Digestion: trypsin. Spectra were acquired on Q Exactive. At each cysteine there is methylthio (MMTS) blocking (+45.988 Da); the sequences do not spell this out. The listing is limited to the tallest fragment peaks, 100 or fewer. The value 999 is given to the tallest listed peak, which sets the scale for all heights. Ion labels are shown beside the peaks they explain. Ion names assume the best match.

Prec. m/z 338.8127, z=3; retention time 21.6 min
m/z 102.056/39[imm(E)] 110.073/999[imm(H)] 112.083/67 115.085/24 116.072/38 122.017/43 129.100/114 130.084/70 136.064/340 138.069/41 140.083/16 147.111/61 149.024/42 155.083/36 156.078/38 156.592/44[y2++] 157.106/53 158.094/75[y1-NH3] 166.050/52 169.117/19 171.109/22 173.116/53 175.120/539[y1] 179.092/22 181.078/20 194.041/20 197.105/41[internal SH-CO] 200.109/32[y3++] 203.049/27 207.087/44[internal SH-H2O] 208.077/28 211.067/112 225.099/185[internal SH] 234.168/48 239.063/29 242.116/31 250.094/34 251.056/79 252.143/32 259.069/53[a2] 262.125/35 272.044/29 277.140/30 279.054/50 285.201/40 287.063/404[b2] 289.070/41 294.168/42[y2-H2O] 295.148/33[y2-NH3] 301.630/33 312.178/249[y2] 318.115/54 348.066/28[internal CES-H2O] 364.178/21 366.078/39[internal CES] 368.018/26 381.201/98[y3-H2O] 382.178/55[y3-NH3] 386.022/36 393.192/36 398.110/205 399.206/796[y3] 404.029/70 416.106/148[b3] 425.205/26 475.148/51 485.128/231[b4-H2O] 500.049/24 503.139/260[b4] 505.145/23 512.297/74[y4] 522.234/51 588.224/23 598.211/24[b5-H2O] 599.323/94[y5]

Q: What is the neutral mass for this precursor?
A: It comes to 1013.416 Da, via (m/z − 1.00728) × 3.

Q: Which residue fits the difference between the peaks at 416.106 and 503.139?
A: It works out to 87.033, which fits serine (S) (residue mass 87.032).

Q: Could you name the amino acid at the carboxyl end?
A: Residue: arginine (R).

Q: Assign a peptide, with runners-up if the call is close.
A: HCESLSHR - 0.99

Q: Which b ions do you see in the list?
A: b2, b3 and b4.

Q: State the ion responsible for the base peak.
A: You are looking at imm(H) at m/z 110.073, which corresponds to the immonium ion of histidine.